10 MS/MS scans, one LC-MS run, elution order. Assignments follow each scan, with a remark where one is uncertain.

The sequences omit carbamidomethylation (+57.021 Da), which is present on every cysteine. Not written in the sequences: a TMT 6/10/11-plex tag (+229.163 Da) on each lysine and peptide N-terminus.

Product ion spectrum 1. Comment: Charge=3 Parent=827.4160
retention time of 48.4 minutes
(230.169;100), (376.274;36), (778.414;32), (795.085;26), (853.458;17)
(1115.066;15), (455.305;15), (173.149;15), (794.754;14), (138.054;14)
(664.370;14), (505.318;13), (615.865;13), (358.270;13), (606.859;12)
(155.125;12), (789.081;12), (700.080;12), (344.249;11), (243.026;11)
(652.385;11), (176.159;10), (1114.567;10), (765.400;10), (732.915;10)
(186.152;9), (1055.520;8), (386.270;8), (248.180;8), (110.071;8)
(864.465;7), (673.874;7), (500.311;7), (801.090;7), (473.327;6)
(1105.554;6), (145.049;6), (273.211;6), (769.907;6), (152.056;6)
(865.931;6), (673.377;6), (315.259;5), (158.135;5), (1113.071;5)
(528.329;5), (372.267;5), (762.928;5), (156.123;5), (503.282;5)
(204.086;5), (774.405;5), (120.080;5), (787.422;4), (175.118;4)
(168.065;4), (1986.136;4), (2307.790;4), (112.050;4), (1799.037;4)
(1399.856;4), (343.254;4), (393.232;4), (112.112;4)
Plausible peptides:
1. RKPS[Phospho]TSDDSDSNFEK 95%
Theoretical neutral mass: 2479.2200 Da
Explained intensity: 44%
Cleavages seen: 7 of 14
From protein: DNA topoisomerase 2-alpha (TOP2A, P11388)
Position in protein: 1466-1480
Annotation:
(230.169;100) = intact tag, (376.274;36) = y1, (778.414;32) = ?, (795.085;26) = precursor-H3PO4+++ isotope, (853.458;17) = y5
(1115.066;15) = ?, (455.305;15) = b4-H3PO4++, (173.149;15) = ?, (794.754;14) = precursor-H3PO4+++, (138.054;14) = ?
(664.370;14) = b8-H3PO4++, (505.318;13) = y2, (615.865;13) = ?, (358.270;13) = ?, (606.859;12) = b7-H3PO4++
(155.125;12) = ?, (789.081;12) = ?, (700.080;12) = ?, (344.249;11) = ?, (243.026;11) = ?
(652.385;11) = y3, (176.159;10) = ?, (1114.567;10) = ?, (765.400;10) = b10-H3PO4++, (732.915;10) = ?
(186.152;9) = ?, (1055.520;8) = y7, (386.270;8) = b1, (248.180;8) = ?, (110.071;8) = ?
(864.465;7) = ?, (673.874;7) = ?, (500.311;7) = ?, (801.090;7) = ?, (473.327;6) = ?
(1105.554;6) = ?, (145.049;6) = ?, (273.211;6) = ?, (769.907;6) = ?, (152.056;6) = ?
(865.931;6) = b12-H3PO4++, (673.377;6) = ?, (315.259;5) = ?, (158.135;5) = ?, (1113.071;5) = ?
(528.329;5) = ?, (372.267;5) = b2++, (762.928;5) = ?, (156.123;5) = ?, (503.282;5) = ?
(204.086;5) = ?, (774.405;5) = ?, (120.080;5) = imm(F), (787.422;4) = ?, (175.118;4) = ?
(168.065;4) = ?, (1986.136;4) = ?, (2307.790;4) = ?, (112.050;4) = ?, (1799.037;4) = ?
(1399.856;4) = ?, (343.254;4) = ?, (393.232;4) = ?, (112.112;4) = ?

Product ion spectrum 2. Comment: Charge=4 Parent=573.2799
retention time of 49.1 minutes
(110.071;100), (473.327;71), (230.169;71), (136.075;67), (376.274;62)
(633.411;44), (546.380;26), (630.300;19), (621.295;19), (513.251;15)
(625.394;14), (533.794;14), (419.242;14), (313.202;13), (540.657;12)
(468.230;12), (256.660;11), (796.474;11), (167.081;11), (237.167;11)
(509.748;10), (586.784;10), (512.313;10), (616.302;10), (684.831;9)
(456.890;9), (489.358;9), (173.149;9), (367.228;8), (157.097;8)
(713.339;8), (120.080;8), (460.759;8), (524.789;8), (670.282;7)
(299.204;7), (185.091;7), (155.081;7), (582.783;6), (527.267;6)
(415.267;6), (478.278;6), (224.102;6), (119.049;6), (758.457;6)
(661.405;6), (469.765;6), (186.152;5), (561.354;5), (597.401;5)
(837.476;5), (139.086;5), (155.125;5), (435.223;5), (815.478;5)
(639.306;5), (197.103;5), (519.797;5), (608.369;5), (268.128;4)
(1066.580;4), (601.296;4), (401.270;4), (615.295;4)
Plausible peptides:
1. HSGSDRSS[Phospho]FSHYSGLK 65%
2. HSGSDRS[Phospho]SFSHYSGLK 30%
From protein: SERPINE1 mRNA-binding protein 1 (SERBP1, Q8NC51)
Position in protein: 196-211
Annotation, taking the likeliest candidate:
(110.071;100) = imm(H), (473.327;71) = ?, (230.169;71) = intact tag, (136.075;67) = imm(Y), (376.274;62) = y1
(633.411;44) = y4, (546.380;26) = y3, (630.300;19) = b10-H3PO4++, (621.295;19) = ?, (513.251;15) = b8-H3PO4++
(625.394;14) = ?, (533.794;14) = ?, (419.242;14) = ?, (313.202;13) = ?, (540.657;12) = ?
(468.230;12) = ?, (256.660;11) = ?, (796.474;11) = y5, (167.081;11) = ?, (237.167;11) = ?
(509.748;10) = ?, (586.784;10) = b9-H3PO4++, (512.313;10) = ?, (616.302;10) = ?, (684.831;9) = ?
(456.890;9) = ?, (489.358;9) = y2, (173.149;9) = ?, (367.228;8) = b1, (157.097;8) = ?
(713.339;8) = b5, (120.080;8) = imm(F), (460.759;8) = ?, (524.789;8) = ?, (670.282;7) = b10-H2O++
(299.204;7) = ?, (185.091;7) = ?, (155.081;7) = ?, (582.783;6) = ?, (527.267;6) = ?
(415.267;6) = ?, (478.278;6) = ?, (224.102;6) = ?, (119.049;6) = ?, (758.457;6) = ?
(661.405;6) = ?, (469.765;6) = ?, (186.152;5) = ?, (561.354;5) = ?, (597.401;5) = ?
(837.476;5) = ?, (139.086;5) = ?, (155.125;5) = ?, (435.223;5) = b6++, (815.478;5) = ?
(639.306;5) = ?, (197.103;5) = ?, (519.797;5) = ?, (608.369;5) = ?, (268.128;4) = ?
(1066.580;4) = ?, (601.296;4) = ?, (401.270;4) = ?, (615.295;4) = ?

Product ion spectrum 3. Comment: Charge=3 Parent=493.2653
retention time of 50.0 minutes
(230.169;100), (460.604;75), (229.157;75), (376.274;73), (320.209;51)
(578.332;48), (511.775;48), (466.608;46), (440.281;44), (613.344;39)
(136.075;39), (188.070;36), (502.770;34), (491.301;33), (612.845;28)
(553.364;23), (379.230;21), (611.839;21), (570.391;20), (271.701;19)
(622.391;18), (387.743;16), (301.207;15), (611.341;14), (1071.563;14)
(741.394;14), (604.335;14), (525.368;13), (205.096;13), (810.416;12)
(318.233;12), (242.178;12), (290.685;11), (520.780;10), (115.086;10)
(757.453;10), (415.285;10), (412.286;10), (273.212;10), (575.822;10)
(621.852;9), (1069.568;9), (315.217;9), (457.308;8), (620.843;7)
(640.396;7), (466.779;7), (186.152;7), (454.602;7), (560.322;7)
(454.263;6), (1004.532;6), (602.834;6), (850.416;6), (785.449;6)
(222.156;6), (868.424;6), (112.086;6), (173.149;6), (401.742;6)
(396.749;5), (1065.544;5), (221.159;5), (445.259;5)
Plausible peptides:
1. ARLS[Phospho]YSDK 99%
Theoretical neutral mass: 1476.7743 Da
Explained intensity: 55%
Cleavages seen: 7 of 7
From protein: Protein kinase C delta type (PRKCD, Q05655)
Position in protein: 642-649
Annotation:
(230.169;100) = intact tag, (460.604;75) = precursor-H3PO4+++, (229.157;75) = b2++, (376.274;73) = y1, (320.209;51) = b4-H3PO4++
(578.332;48) = y3, (511.775;48) = ?, (466.608;46) = ?, (440.281;44) = b2-NH3, (613.344;39) = ?
(136.075;39) = imm(Y), (188.070;36) = ?, (502.770;34) = b7-H3PO4++, (491.301;33) = y2, (612.845;28) = ?
(553.364;23) = b3-NH3, (379.230;21) = ?, (611.839;21) = ?, (570.391;20) = b3, (271.701;19) = ?
(622.391;18) = ?, (387.743;16) = ?, (301.207;15) = b1, (611.341;14) = ?, (1071.563;14) = ?
(741.394;14) = y4, (604.335;14) = ?, (525.368;13) = ?, (205.096;13) = ?, (810.416;12) = y5-H3PO4
(318.233;12) = ?, (242.178;12) = ?, (290.685;11) = ?, (520.780;10) = ?, (115.086;10) = ?
(757.453;10) = ?, (415.285;10) = ?, (412.286;10) = ?, (273.212;10) = a1, (575.822;10) = ?
(621.852;9) = ?, (1069.568;9) = ?, (315.217;9) = ?, (457.308;8) = b2, (620.843;7) = ?
(640.396;7) = ?, (466.779;7) = ?, (186.152;7) = ?, (454.602;7) = ?, (560.322;7) = y3-H2O
(454.263;6) = ?, (1004.532;6) = b7-H3PO4, (602.834;6) = ?, (850.416;6) = ?, (785.449;6) = ?
(222.156;6) = ?, (868.424;6) = ?, (112.086;6) = imm(R-NH3), (173.149;6) = ?, (401.742;6) = b5-H3PO4++
(396.749;5) = ?, (1065.544;5) = ?, (221.159;5) = ?, (445.259;5) = b6-H3PO4++

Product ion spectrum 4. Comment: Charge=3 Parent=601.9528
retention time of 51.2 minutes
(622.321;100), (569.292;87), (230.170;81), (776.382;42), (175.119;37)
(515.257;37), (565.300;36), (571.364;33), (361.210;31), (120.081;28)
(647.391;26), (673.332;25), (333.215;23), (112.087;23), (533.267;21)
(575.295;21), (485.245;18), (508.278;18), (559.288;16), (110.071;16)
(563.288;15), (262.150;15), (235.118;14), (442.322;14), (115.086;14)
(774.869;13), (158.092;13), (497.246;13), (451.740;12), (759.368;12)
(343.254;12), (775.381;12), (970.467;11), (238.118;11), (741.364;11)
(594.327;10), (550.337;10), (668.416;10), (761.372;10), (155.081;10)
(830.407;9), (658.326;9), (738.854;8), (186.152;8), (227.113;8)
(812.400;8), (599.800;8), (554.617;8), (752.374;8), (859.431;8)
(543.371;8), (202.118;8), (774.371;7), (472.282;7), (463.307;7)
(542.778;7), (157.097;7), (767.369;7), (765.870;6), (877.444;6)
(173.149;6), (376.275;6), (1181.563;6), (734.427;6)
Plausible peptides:
1. MFGGPGT[Phospho]ASRPSSSR 40%
2. MFGGPGTAS[Phospho]RPSSSR 35%
3. MFGGPGTASRPSS[Phospho]SR 10%
4. MFGGPGTASRPS[Phospho]SSR 10%
From protein: Vimentin (VIM, P08670)
Position in protein: 14-28
Annotation, taking the likeliest candidate:
(622.321;100) = b4, (569.292;87) = precursor-H3PO4+++, (230.170;81) = intact tag, (776.382;42) = ?, (175.119;37) = y1
(515.257;37) = y5-H2O, (565.300;36) = b3, (571.364;33) = ?, (361.210;31) = b1, (120.081;28) = imm(F)
(647.391;26) = ?, (673.332;25) = y14-H3PO4++, (333.215;23) = a1, (112.087;23) = imm(R-NH3), (533.267;21) = y5
(575.295;21) = ?, (485.245;18) = ?, (508.278;18) = b2, (559.288;16) = ?, (110.071;16) = ?
(563.288;15) = ?, (262.150;15) = y2, (235.118;14) = ?, (442.322;14) = ?, (115.086;14) = ?
(774.869;13) = ?, (158.092;13) = y1-NH3, (497.246;13) = ?, (451.740;12) = ?, (759.368;12) = y7-NH3
(343.254;12) = ?, (775.381;12) = ?, (970.467;11) = ?, (238.118;11) = ?, (741.364;11) = ?
(594.327;10) = a4, (550.337;10) = ?, (668.416;10) = ?, (761.372;10) = ?, (155.081;10) = int(GP)
(830.407;9) = y8-NH3, (658.326;9) = ?, (738.854;8) = ?, (186.152;8) = ?, (227.113;8) = ?
(812.400;8) = ?, (599.800;8) = y13-H3PO4++, (554.617;8) = ?, (752.374;8) = ?, (859.431;8) = b7-H3PO4
(543.371;8) = ?, (202.118;8) = ?, (774.371;7) = ?, (472.282;7) = ?, (463.307;7) = ?
(542.778;7) = y11-H3PO4++, (157.097;7) = ?, (767.369;7) = ?, (765.870;6) = ?, (877.444;6) = ?
(173.149;6) = ?, (376.275;6) = ?, (1181.563;6) = ?, (734.427;6) = ?

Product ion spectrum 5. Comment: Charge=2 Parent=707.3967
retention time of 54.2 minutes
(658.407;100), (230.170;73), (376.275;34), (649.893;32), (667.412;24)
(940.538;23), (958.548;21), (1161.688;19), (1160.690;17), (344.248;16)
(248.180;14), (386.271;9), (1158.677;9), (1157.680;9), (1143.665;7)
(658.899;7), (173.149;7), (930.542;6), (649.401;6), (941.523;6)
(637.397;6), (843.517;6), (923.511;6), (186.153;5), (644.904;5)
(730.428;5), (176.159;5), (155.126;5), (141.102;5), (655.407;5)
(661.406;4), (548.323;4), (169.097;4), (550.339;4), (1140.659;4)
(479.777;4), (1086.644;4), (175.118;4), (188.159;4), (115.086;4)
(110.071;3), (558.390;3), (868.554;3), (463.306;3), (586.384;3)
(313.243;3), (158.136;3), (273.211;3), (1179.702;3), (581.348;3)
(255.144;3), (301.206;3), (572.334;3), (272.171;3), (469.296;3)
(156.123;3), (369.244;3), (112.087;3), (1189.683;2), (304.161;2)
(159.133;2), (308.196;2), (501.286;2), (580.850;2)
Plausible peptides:
1. RSLS[Phospho]LGDK 99%
Theoretical neutral mass: 1412.7794 Da
Explained intensity: 47%
Cleavages seen: 5 of 7
From protein: Synergin gamma (SYNRG, Q9UMZ2)
Position in protein: 1072-1079
Annotation:
(658.407;100) = precursor-H3PO4++, (230.170;73) = intact tag, (376.275;34) = y1, (649.893;32) = ?, (667.412;24) = ?
(940.538;23) = b7-H3PO4, (958.548;21) = ?, (1161.688;19) = ?, (1160.690;17) = ?, (344.248;16) = ?
(248.180;14) = ?, (386.271;9) = b1, (1158.677;9) = ?, (1157.680;9) = ?, (1143.665;7) = ?
(658.899;7) = ?, (173.149;7) = ?, (930.542;6) = y7-H3PO4, (649.401;6) = ?, (941.523;6) = ?
(637.397;6) = ?, (843.517;6) = y6-H3PO4, (923.511;6) = ?, (186.153;5) = ?, (644.904;5) = ?
(730.428;5) = y5-H3PO4, (176.159;5) = ?, (155.126;5) = ?, (141.102;5) = ?, (655.407;5) = b4-H3PO4
(661.406;4) = y4, (548.323;4) = y3, (169.097;4) = ?, (550.339;4) = ?, (1140.659;4) = ?
(479.777;4) = ?, (1086.644;4) = ?, (175.118;4) = ?, (188.159;4) = ?, (115.086;4) = ?
(110.071;3) = ?, (558.390;3) = a3, (868.554;3) = ?, (463.306;3) = ?, (586.384;3) = b3
(313.243;3) = ?, (158.136;3) = ?, (273.211;3) = ?, (1179.702;3) = ?, (581.348;3) = ?
(255.144;3) = ?, (301.206;3) = ?, (572.334;3) = ?, (272.171;3) = ?, (469.296;3) = ?
(156.123;3) = ?, (369.244;3) = ?, (112.087;3) = imm(R-NH3), (1189.683;2) = ?, (304.161;2) = ?
(159.133;2) = ?, (308.196;2) = ?, (501.286;2) = ?, (580.850;2) = ?

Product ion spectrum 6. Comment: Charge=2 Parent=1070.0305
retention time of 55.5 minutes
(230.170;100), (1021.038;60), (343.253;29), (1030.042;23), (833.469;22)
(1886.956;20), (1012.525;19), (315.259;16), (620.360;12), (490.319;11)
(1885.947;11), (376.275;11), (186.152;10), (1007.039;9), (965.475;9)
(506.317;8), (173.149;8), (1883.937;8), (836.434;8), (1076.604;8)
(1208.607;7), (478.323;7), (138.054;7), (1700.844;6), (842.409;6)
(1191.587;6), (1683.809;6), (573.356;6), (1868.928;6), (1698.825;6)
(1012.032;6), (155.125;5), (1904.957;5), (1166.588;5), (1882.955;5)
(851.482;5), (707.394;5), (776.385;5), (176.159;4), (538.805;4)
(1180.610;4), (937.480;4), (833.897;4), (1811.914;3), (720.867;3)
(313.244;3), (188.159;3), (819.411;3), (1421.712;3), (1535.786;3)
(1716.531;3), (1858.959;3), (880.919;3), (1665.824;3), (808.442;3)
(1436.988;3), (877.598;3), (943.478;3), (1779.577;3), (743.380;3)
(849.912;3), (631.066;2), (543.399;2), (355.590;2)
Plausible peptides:
1. LYNSEESRPYT[Phospho]NK 98%
Theoretical neutral mass: 2138.0451 Da
Explained intensity: 61%
Cleavages seen: 9 of 12
From protein: Cyclin-dependent kinase 12 (CDK12, Q9NYV4)
Position in protein: 883-895
Annotation:
(230.170;100) = intact tag, (1021.038;60) = precursor-H3PO4++, (343.253;29) = b1, (1030.042;23) = ?, (833.469;22) = y5-H3PO4
(1886.956;20) = ?, (1012.525;19) = ?, (315.259;16) = a1, (620.360;12) = b3, (490.319;11) = y2
(1885.947;11) = ?, (376.275;11) = y1, (186.152;10) = ?, (1007.039;9) = ?, (965.475;9) = b6
(506.317;8) = b2, (173.149;8) = ?, (1883.937;8) = ?, (836.434;8) = b5, (1076.604;8) = y7-H3PO4
(1208.607;7) = b8, (478.323;7) = a2, (138.054;7) = ?, (1700.844;6) = ?, (842.409;6) = ?
(1191.587;6) = b8-NH3, (1683.809;6) = ?, (573.356;6) = y3-H3PO4, (1868.928;6) = ?, (1698.825;6) = y12-H3PO4
(1012.032;6) = ?, (155.125;5) = ?, (1904.957;5) = ?, (1166.588;5) = ?, (1882.955;5) = ?
(851.482;5) = ?, (707.394;5) = b4, (776.385;5) = b11-H3PO4++, (176.159;4) = ?, (538.805;4) = y7-H3PO4++
(1180.610;4) = a8, (937.480;4) = a6, (833.897;4) = ?, (1811.914;3) = ?, (720.867;3) = ?
(313.244;3) = ?, (188.159;3) = ?, (819.411;3) = b5-NH3, (1421.712;3) = y10-H3PO4, (1535.786;3) = ?
(1716.531;3) = ?, (1858.959;3) = ?, (880.919;3) = ?, (1665.824;3) = ?, (808.442;3) = a5
(1436.988;3) = ?, (877.598;3) = ?, (943.478;3) = ?, (1779.577;3) = ?, (743.380;3) = ?
(849.912;3) = y12-H3PO4++, (631.066;2) = ?, (543.399;2) = ?, (355.590;2) = ?

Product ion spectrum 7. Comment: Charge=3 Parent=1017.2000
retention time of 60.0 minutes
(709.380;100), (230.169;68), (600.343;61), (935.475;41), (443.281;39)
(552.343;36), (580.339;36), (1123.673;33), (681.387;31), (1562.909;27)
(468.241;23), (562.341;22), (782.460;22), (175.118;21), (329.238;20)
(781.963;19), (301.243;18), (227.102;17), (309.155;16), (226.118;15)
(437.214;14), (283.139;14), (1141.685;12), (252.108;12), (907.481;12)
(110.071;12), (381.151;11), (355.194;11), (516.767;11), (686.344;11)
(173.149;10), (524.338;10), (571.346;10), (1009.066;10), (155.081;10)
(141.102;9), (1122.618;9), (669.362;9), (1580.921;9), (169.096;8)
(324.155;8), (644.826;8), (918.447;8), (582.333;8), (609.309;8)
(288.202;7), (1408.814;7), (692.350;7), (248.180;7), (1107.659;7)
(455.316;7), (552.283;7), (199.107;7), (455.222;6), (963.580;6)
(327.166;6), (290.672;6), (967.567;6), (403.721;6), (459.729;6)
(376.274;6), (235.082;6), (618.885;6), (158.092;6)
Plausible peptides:
1. VNHEPEPAGGATPGATLPKS[Phospho]PSQLR 95%
Theoretical neutral mass: 3048.5799 Da
Explained intensity: 85%
Cleavages seen: 13 of 24
From protein: Myc box-dependent-interacting protein 1 (BIN1, O00499)
Position in protein: 312-336
Annotation:
(709.380;100) = b4, (230.169;68) = intact tag, (600.343;61) = y5, (935.475;41) = b6, (443.281;39) = b2
(552.343;36) = a3, (580.339;36) = b3, (1123.673;33) = y8-H3PO4, (681.387;31) = a4, (1562.909;27) = y13-H3PO4
(468.241;23) = b6++, (562.341;22) = ?, (782.460;22) = y13-H3PO4++ isotope, (175.118;21) = y1, (329.238;20) = b1
(781.963;19) = y13-H3PO4++, (301.243;18) = a1, (227.102;17) = int(EP), (309.155;16) = ?, (226.118;15) = int(PAG)
(437.214;14) = ?, (283.139;14) = int(PAGG), (1141.685;12) = ?, (252.108;12) = int(NH), (907.481;12) = a6
(110.071;12) = imm(H), (381.151;11) = int(NHE), (355.194;11) = b4++, (516.767;11) = b7++, (686.344;11) = b12-H2O++
(173.149;10) = ?, (524.338;10) = ?, (571.346;10) = ?, (1009.066;10) = y19-H3PO4++, (155.081;10) = int(PG)
(141.102;9) = int(PA-CO), (1122.618;9) = ?, (669.362;9) = y6-H3PO4, (1580.921;9) = ?, (169.096;8) = int(PA)
(324.155;8) = int(PEP), (644.826;8) = b11++, (918.447;8) = b6-NH3, (582.333;8) = y5-H2O, (609.309;8) = b10++
(288.202;7) = y2, (1408.814;7) = ?, (692.350;7) = b4-NH3, (248.180;7) = ?, (1107.659;7) = ?
(455.316;7) = int(PK), (552.283;7) = b8++, (199.107;7) = int(TP), (455.222;6) = int(PAGGAT), (963.580;6) = ?
(327.166;6) = int(GATP), (290.672;6) = b3++, (967.567;6) = ?, (403.721;6) = b5++, (459.729;6) = b6-NH3++
(376.274;6) = ?, (235.082;6) = ?, (618.885;6) = y9-H3PO4++, (158.092;6) = y1-NH3

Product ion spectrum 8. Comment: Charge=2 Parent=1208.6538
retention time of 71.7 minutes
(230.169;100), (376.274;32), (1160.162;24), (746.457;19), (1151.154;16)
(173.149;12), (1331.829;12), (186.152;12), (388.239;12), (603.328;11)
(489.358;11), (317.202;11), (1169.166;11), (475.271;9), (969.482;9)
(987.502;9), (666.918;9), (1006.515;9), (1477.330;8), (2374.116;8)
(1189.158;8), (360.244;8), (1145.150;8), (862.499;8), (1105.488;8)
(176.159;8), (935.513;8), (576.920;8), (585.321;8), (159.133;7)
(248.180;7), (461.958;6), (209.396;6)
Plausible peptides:
1. SASQS[Phospho]SLDKLDQELK 65%
2. SASQSS[Phospho]LDKLDQELK 35%
From protein: C-Jun-amino-terminal kinase-interacting protein 4 (SPAG9, O60271)
Position in protein: 728-742
Annotation, taking the likeliest candidate:
(230.169;100) = intact tag, (376.274;32) = y1, (1160.162;24) = ?, (746.457;19) = y4, (1151.154;16) = ?
(173.149;12) = ?, (1331.829;12) = y7, (186.152;12) = ?, (388.239;12) = b2, (603.328;11) = b4
(489.358;11) = y2, (317.202;11) = b1, (1169.166;11) = ?, (475.271;9) = b3, (969.482;9) = ?
(987.502;9) = b8-H3PO4, (666.918;9) = ?, (1006.515;9) = y13-NH3++, (1477.330;8) = ?, (2374.116;8) = ?
(1189.158;8) = ?, (360.244;8) = a2, (1145.150;8) = ?, (862.499;8) = ?, (1105.488;8) = ?
(176.159;8) = ?, (935.513;8) = ?, (576.920;8) = ?, (585.321;8) = b4-H2O, (159.133;7) = ?
(248.180;7) = ?, (461.958;6) = ?, (209.396;6) = ?

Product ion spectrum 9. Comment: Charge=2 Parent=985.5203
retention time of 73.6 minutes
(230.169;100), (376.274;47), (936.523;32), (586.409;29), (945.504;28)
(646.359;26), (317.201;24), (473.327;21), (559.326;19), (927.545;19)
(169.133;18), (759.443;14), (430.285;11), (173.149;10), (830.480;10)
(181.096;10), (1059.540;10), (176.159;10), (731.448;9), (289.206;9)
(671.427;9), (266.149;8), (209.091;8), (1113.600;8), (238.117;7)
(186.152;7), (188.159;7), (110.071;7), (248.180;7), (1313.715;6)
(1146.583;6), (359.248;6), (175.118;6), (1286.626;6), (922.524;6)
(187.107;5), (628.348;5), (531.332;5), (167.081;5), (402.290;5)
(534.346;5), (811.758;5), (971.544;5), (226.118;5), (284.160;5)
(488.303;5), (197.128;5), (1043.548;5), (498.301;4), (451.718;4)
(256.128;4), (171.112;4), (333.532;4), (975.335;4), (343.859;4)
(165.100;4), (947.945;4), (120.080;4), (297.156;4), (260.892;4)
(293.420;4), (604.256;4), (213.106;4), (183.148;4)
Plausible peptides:
1. SLESLADGGSAS[Phospho]PIK 95%
Theoretical neutral mass: 1969.0175 Da
Explained intensity: 63%
Cleavages seen: 11 of 14
From protein: Fanconi anemia group E protein (FANCE, Q9HB96)
Position in protein: 238-252
Annotation:
(230.169;100) = intact tag, (376.274;47) = y1, (936.523;32) = precursor-H3PO4++, (586.409;29) = y3, (945.504;28) = b7
(646.359;26) = b4, (317.201;24) = b1, (473.327;21) = ?, (559.326;19) = b3, (927.545;19) = y8-H3PO4
(169.133;18) = ?, (759.443;14) = b5, (430.285;11) = b2, (173.149;10) = ?, (830.480;10) = b6
(181.096;10) = ?, (1059.540;10) = b9, (176.159;10) = ?, (731.448;9) = a5, (289.206;9) = a1
(671.427;9) = ?, (266.149;8) = ?, (209.091;8) = ?, (1113.600;8) = y10-H3PO4, (238.117;7) = ?
(186.152;7) = ?, (188.159;7) = ?, (110.071;7) = ?, (248.180;7) = ?, (1313.715;6) = y12-H3PO4
(1146.583;6) = b10, (359.248;6) = y1-NH3, (175.118;6) = ?, (1286.626;6) = b12-H3PO4, (922.524;6) = ?
(187.107;5) = ?, (628.348;5) = b4-H2O, (531.332;5) = a3, (167.081;5) = ?, (402.290;5) = a2
(534.346;5) = ?, (811.758;5) = ?, (971.544;5) = ?, (226.118;5) = ?, (284.160;5) = ?
(488.303;5) = ?, (197.128;5) = ?, (1043.548;5) = ?, (498.301;4) = ?, (451.718;4) = ?
(256.128;4) = ?, (171.112;4) = ?, (333.532;4) = ?, (975.335;4) = ?, (343.859;4) = ?
(165.100;4) = ?, (947.945;4) = ?, (120.080;4) = ?, (297.156;4) = ?, (260.892;4) = ?
(293.420;4) = ?, (604.256;4) = ?, (213.106;4) = ?, (183.148;4) = ?

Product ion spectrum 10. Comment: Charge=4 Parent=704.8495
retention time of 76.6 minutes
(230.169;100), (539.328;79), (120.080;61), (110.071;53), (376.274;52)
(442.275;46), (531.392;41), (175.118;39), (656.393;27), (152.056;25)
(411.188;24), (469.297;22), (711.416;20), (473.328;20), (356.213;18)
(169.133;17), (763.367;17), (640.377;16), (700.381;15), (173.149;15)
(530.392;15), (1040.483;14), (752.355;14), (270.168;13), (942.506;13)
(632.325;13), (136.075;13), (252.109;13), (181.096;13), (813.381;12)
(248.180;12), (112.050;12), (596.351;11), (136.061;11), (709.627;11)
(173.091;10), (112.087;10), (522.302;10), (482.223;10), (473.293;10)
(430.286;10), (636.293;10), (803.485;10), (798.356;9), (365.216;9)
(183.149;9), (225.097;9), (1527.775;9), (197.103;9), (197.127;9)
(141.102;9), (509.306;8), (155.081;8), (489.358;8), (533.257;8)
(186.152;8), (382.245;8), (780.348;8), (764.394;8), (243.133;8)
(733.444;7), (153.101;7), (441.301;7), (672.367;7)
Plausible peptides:
1. GS[Phospho]ISSGLEFVSHNPPSEAATPPVAR 85%
Theoretical neutral mass: 2815.3745 Da
Explained intensity: 52%
Cleavages seen: 7 of 24
From protein: Ataxin-2 (ATXN2, Q99700)
Position in protein: 641-665
Annotation:
(230.169;100) = intact tag, (539.328;79) = y5, (120.080;61) = imm(F), (110.071;53) = imm(H), (376.274;52) = ?
(442.275;46) = y4, (531.392;41) = ?, (175.118;39) = y1, (656.393;27) = ?, (152.056;25) = ?
(411.188;24) = int(PPSE), (469.297;22) = b3-H3PO4, (711.416;20) = y7, (473.328;20) = ?, (356.213;18) = y7++
(169.133;17) = ?, (763.367;17) = ?, (640.377;16) = y6, (700.381;15) = b6-H3PO4, (173.149;15) = ?
(530.392;15) = ?, (1040.483;14) = b8, (752.355;14) = ?, (270.168;13) = y5++, (942.506;13) = b8-H3PO4
(632.325;13) = ?, (136.075;13) = ?, (252.109;13) = ?, (181.096;13) = ?, (813.381;12) = ?
(248.180;12) = ?, (112.050;12) = ?, (596.351;11) = ?, (136.061;11) = ?, (709.627;11) = ?
(173.091;10) = ?, (112.087;10) = imm(R-NH3), (522.302;10) = y5-NH3, (482.223;10) = int(PPSEA), (473.293;10) = ?
(430.286;10) = ?, (636.293;10) = b4-H2O, (803.485;10) = ?, (798.356;9) = b6, (365.216;9) = int(PPVA)
(183.149;9) = ?, (225.097;9) = ?, (1527.775;9) = ?, (197.103;9) = ?, (197.127;9) = ?
(141.102;9) = ?, (509.306;8) = ?, (155.081;8) = ?, (489.358;8) = ?, (533.257;8) = ?
(186.152;8) = ?, (382.245;8) = ?, (780.348;8) = b6-H2O, (764.394;8) = ?, (243.133;8) = ?
(733.444;7) = ?, (153.101;7) = ?, (441.301;7) = ?, (672.367;7) = ?

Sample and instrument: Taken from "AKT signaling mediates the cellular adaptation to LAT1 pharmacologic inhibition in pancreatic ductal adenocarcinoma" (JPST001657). The biological source of the sample is Homo sapiens. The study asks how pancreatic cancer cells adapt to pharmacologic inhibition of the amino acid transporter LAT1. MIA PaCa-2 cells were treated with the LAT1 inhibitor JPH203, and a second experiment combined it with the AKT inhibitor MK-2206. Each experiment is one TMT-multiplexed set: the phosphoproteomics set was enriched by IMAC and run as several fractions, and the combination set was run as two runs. The peptides result from digestion with trypsin. For these measurements the instrument was Q Exactive.